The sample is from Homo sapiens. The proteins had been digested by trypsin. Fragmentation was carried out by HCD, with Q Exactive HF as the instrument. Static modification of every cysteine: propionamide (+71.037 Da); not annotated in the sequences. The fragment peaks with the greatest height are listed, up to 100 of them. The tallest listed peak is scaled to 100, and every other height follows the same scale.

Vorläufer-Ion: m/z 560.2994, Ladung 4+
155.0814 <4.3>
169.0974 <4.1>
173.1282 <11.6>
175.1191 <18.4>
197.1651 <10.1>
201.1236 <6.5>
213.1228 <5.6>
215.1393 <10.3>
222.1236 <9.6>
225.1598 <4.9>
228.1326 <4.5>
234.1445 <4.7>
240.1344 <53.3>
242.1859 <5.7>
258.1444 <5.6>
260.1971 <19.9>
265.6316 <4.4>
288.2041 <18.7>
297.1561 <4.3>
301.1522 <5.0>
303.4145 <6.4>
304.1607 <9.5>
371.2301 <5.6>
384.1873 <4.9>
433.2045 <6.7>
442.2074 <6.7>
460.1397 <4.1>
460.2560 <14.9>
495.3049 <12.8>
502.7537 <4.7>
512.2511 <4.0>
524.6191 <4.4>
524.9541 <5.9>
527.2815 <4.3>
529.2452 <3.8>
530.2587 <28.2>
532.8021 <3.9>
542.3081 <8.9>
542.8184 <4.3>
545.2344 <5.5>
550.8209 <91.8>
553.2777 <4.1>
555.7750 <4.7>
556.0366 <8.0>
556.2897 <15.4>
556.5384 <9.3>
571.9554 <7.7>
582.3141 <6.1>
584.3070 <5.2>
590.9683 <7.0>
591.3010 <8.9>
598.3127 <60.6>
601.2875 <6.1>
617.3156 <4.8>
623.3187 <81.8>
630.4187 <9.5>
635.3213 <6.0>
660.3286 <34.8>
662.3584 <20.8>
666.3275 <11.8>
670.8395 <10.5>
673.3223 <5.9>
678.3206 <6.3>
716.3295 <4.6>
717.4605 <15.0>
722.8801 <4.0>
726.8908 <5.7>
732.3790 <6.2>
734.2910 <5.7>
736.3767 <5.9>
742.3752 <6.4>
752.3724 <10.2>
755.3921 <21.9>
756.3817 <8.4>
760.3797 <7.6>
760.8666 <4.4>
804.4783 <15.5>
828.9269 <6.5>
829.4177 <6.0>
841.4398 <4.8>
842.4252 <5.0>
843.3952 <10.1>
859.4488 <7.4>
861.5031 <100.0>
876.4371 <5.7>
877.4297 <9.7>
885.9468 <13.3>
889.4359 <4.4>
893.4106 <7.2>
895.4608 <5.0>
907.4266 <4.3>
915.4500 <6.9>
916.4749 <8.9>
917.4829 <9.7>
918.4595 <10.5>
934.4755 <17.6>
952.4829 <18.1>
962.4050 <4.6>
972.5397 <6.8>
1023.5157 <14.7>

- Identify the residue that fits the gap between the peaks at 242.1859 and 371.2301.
  A gap of 129.0442 fits glutamate (E), residue mass 129.0426.

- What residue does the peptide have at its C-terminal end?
  R, arginine.

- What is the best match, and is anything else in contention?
  KLEPGGFGEKPVRPGGGDTSPR, 0.99

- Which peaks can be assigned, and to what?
  175.12 -> y1; 225.16 -> b2-NH3; 242.19 -> b2; 371.23 -> b3; 460.26 -> y4; 545.23 -> int(PGGFGE); 556.04 -> prec-NH3 4+; 556.29 -> prec-NH3 4+ isotope; 556.54 -> prec-NH3 4+ 2nd isotope; 571.96 -> y17 3+; 590.97 -> y18 3+; 591.30 -> y18 3+ isotope; 598.31 -> y12 2+; 623.32 -> y19 3+; 662.36 -> y13 2+; 666.33 -> y20 3+; 755.39 -> y15 2+; 828.93 -> y16 2+; 843.40 -> y9; 877.43 -> y18-NH3 2+; 885.95 -> y18 2+; 915.45 -> b9; 934.48 -> y19 2+; 1023.52 -> b21-H2O 2+

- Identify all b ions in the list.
  b2, b3 and b9.

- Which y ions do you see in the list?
  y1, y4, y9, y12, y13, y15, y16, y17, y18, y19 and y20.

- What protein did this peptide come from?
  Protein PRRC2B (PRRC2B, Q5JSZ5), residues 1434 to 1455.